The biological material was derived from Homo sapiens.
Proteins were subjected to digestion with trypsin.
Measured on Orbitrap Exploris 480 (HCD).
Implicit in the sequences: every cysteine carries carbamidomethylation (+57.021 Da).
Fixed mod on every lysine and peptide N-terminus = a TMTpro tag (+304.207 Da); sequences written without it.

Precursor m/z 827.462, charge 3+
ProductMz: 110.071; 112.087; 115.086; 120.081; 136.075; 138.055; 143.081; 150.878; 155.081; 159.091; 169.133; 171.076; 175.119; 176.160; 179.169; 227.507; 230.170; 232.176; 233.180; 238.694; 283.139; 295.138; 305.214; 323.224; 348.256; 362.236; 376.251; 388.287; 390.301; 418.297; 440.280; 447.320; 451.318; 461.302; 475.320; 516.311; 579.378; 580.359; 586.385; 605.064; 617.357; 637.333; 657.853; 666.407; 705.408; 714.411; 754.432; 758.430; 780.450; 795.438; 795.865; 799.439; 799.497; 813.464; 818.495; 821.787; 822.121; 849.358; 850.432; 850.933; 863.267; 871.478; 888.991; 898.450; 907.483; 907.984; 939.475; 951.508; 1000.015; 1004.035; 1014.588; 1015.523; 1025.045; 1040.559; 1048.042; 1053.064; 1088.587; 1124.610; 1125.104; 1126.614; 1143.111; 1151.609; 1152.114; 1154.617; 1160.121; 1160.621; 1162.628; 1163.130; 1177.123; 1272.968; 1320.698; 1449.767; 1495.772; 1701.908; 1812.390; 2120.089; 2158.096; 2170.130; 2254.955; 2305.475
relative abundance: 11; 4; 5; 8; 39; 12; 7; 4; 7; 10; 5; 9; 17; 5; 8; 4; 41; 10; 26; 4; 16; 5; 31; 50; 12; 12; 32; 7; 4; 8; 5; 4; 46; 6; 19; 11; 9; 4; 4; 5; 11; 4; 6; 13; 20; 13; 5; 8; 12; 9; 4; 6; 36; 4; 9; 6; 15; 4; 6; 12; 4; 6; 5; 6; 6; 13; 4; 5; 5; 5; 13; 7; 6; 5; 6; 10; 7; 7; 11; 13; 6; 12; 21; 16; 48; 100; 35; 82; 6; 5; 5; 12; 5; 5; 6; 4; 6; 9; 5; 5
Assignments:
* 451.318 = y1
* 579.378 = y2
* 666.407 = y3
* 780.450 = y4
* 1449.767 = y10
* 1053.064 = y16^2
* 376.251 = b1
* 475.320 = b2
* 705.408 = b4
* 818.495 = b5
* 516.311 = b7^2
* 714.411 = b11^2
* 907.984 = b14^2
* 951.508 = b15^2
* 1015.523 = b16^2
* 1014.588 = b7-NH3
* 348.256 = a1
* 447.320 = a2
* 821.787 = precursor-NH3^3
* 112.087 = imm(R-NH3)
* 159.091 = imm(W)
* 305.214 = cleaved tag
* 822.121 = precursor-NH3^3 iso1
Peptide: AVTELGRPVAESWNSQK (secure, 99%)
Chemical formula: C97[13C]14H180N26[15N]4O33; Monoisotopic mass: 2479.3680 Da; Bonds covered: 10 of 16; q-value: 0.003; Order not fixed by the main ion series: T3-E4, G6-R7, P8-E11, S12-W13